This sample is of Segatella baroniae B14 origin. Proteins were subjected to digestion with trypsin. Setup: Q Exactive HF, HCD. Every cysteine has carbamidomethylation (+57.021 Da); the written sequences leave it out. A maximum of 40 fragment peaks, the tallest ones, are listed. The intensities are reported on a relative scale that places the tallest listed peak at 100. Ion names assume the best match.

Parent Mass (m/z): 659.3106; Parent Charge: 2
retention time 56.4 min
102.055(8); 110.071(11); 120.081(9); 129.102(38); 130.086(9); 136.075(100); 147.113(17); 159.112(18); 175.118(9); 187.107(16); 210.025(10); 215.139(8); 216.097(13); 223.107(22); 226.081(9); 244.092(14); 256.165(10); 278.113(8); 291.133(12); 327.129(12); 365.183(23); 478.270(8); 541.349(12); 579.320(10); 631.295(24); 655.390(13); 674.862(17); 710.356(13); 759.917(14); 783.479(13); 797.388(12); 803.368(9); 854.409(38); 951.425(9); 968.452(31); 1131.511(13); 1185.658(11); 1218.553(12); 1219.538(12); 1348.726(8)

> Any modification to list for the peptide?
Nope.

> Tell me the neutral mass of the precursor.
1316.607 Da; that is (m/z − 1.00728) times 2.

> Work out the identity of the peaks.
m/z 129.102: y1-H2O+
m/z 130.086: y1-NH3+
m/z 136.075: Y immonium
m/z 147.113: y1+
m/z 159.112: a2+
m/z 187.107: b2+
m/z 215.139: internal TI
m/z 278.113: internal YN
m/z 365.183: y3+
m/z 478.270: y4+
m/z 579.320: y5+
m/z 710.356: y6+
m/z 797.388: y7+
m/z 854.409: y8+
m/z 951.425: y9-NH3+
m/z 968.452: y9+
m/z 1131.511: y10+
m/z 1218.553: y11+

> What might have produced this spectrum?
VSYNGSMTISMK
Assignment confidence: very high, 99%
Alternatives: none found
Probable second peptide in the scan: NETIAVYSSEVKNPVAVR, charge 3, m/z 659.35; its peaks: y1+ 175.118, b2+ 244.092, y6+ 655.390, y7+ 783.479, y11+ 1185.658, y12+ 1348.726